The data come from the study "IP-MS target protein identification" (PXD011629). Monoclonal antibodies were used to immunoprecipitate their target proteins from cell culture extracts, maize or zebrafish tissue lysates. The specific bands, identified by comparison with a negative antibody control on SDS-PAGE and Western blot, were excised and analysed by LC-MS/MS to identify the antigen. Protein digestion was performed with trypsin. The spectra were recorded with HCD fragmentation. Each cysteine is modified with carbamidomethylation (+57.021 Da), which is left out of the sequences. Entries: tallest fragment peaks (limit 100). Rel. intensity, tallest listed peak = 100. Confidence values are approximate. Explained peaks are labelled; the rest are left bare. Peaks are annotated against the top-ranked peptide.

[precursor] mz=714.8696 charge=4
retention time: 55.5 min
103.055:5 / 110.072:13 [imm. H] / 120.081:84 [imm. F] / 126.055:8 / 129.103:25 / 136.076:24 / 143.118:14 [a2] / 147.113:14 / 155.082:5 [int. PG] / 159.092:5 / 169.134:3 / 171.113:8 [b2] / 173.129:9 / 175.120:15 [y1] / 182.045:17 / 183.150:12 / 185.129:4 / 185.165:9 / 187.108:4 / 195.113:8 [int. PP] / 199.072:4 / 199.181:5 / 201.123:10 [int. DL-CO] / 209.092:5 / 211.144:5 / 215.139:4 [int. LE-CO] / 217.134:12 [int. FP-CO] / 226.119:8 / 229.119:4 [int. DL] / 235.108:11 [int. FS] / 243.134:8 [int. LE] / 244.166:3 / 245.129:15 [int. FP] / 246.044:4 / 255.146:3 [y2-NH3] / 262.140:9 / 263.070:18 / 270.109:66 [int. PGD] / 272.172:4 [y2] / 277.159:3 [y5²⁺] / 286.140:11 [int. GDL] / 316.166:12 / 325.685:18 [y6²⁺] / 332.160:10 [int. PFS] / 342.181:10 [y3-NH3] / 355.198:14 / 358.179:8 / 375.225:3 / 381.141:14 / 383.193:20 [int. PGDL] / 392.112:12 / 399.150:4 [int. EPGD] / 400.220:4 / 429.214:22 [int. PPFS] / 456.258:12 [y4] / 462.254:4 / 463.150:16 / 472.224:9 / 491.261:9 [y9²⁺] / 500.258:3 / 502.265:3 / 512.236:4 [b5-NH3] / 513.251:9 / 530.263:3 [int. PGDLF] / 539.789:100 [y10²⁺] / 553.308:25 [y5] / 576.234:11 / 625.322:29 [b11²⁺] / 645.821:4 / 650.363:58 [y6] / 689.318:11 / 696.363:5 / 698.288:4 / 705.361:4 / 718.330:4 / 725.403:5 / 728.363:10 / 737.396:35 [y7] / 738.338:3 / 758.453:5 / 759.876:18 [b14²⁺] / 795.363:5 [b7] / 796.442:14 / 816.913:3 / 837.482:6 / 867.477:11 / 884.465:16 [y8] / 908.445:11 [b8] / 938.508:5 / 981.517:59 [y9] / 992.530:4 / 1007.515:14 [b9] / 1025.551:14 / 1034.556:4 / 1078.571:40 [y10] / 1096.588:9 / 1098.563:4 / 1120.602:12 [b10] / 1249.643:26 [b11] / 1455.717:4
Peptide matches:
* GIKDDEHIVLEPGDLFPPFSPPPSPR	almost certain, 99%
Chemical formula: C132H198N32O39 | Monoisotopic mass: 2855.4494 Da | Bonds covered: 16 of 25 | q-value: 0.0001